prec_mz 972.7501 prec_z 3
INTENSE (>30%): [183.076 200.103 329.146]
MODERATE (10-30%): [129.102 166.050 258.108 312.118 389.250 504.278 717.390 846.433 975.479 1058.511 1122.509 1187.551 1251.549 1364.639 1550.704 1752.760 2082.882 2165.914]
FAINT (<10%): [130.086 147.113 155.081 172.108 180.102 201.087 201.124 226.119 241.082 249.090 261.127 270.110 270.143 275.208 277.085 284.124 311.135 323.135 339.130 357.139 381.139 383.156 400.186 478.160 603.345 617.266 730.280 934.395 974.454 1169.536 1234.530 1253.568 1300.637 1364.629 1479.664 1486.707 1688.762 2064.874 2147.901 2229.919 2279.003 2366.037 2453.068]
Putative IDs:
1. AQEASSLM[Oxidation]TNDSDADIEM[Oxidation]EENVDNKK - confident, 99%
Formula: C114H186N32O53S2
Calculated monoisotopic mass: 2915.2284 Da
Precursor mass error: +0.0 ppm
Share of listed intensity explained: 86%
Bonds covered: 20 of 25
Neutral mass: 2915.228 Da
Marked peaks: 147.113 [y1+]; 275.208 [y2+]; 389.250 [y3+]; 504.278 [y4+]; 603.345 [y5+]; 717.390 [y6+]; 846.433 [y7+]; 975.479 [y8+]; 1122.509 [y9+]; 1251.549 [y10+]; 1364.639 [y11+]; 1479.664 [y12+]; 1550.704 [y13+]; 1752.760 [y15+]; 934.395 [y16++]; 2082.882 [y18+]; 2229.919 [y19+]; 200.103 [b2+]; 329.146 [b3+]; 400.186 [b4+]; 129.102 [y1-H2O+]; 130.086 [y1-NH3+]; 1058.511 [y9-CH4SO+]; 1187.551 [y10-CH4SO+]; 1234.530 [y10-NH3+]; 1300.637 [y11-CH4SO+]; 1486.707 [y13-CH4SO+]; 1688.762 [y15-CH4SO+]; 2064.874 [y18-H2O+]; 2165.914 [y19-CH4SO+]; 2279.003 [y20-CH4SO+]; 2366.037 [y21-CH4SO+]; 2453.068 [y22-CH4SO+]; 183.076 [b2-NH3+]; 311.135 [b3-H2O+]; 312.118 [b3-NH3+]; 383.156 [b4-NH3+]; 172.108 [a2+]; 201.087 [int EA]; 201.124 [int SL]; 249.090 [int M[Oxidation]T]; 258.108 [int QE]; 261.127 [int LM[Oxidation]]; 277.085 [int EM[Oxidation]]; 478.160 [int M[Oxidation]TND]

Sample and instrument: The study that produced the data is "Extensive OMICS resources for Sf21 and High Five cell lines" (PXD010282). Species in the dataset: Spodoptera frugiperda and Trichoplusia ni. The sample: strain: Sf21; material: cells; extract: tryptic peptides, high pH reversed-phase prefractionated; method: MaxQuant Andromeda peak list, HCD FTMS. The peptides come from proteins digested with trypsin. Processing: isotope clusters collapsed and converted to charge 1; other peaks left as measured.